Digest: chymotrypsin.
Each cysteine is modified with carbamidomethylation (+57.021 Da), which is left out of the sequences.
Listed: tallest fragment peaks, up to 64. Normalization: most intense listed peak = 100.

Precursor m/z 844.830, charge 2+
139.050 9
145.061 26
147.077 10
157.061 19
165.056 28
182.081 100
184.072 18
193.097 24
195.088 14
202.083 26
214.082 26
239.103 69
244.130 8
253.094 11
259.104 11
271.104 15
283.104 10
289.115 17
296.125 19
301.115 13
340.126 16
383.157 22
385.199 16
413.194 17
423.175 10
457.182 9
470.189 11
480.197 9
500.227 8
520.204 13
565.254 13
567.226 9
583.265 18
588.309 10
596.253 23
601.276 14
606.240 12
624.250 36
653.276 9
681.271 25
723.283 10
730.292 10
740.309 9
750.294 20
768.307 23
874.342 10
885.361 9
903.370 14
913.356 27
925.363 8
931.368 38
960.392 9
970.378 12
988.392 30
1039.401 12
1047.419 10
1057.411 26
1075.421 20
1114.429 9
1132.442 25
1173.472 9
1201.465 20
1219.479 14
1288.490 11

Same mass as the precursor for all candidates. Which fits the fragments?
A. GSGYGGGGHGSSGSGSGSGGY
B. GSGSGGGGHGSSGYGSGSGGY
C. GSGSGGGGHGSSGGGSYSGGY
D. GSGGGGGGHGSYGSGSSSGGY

Candidate D.

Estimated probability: 0.99
Marked peaks:
145.061	b2
182.081	y1
184.072	b3-H2O
195.088	int. GH
202.083	b3
239.103	y2
259.104	b4
289.115	int. GSGS
296.125	y3
383.157	y4
457.182	b12-H2O++
470.189	y5
596.253	a9
606.240	b9-H2O
624.250	b9
653.276	a10
681.271	b10
740.309	a11
750.294	b11-H2O
768.307	b11
903.370	a12
913.356	b12-H2O
931.368	b12
960.392	a13
970.378	b13-H2O
988.392	b13
1047.419	a14
1057.411	b14-H2O
1075.421	b14
1114.429	b15-H2O
1132.442	b15
1201.465	b16-H2O
1219.479	b16
1288.490	b17-H2O